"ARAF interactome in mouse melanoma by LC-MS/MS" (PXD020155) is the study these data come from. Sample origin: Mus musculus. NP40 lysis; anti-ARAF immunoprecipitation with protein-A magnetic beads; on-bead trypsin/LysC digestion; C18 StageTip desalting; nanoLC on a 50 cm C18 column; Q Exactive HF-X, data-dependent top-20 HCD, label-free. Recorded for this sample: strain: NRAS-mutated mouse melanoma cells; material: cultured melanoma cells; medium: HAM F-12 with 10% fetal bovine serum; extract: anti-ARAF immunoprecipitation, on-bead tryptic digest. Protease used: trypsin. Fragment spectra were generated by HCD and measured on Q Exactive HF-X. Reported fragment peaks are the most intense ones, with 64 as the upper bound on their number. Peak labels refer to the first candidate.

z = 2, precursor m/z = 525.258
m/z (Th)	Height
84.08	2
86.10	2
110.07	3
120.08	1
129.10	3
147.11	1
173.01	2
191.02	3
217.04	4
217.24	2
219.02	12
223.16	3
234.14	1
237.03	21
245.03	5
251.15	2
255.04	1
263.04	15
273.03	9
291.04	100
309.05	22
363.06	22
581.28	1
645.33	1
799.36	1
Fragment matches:
  147.11 y1 +K
  234.14 y2 +S
  799.36 y7
  251.15 b2 +HI
  129.10 y1-H2O
  223.16 a2
  84.08 imm K-NH3
  86.10 imm L/I
  110.07 imm H
  120.08 imm F
Candidate: HITEMGFSK [90%]
Modifications: none
Calculated monoisotopic mass: 1048.5012 Da
Explained intensity: 8%
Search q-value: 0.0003
Protein: Tudor domain-containing protein 3 (Tdrd3, Q91W18)
Position in protein: 294-302
Taxon: Mus musculus
Precursor neutral mass: 1048.501 Da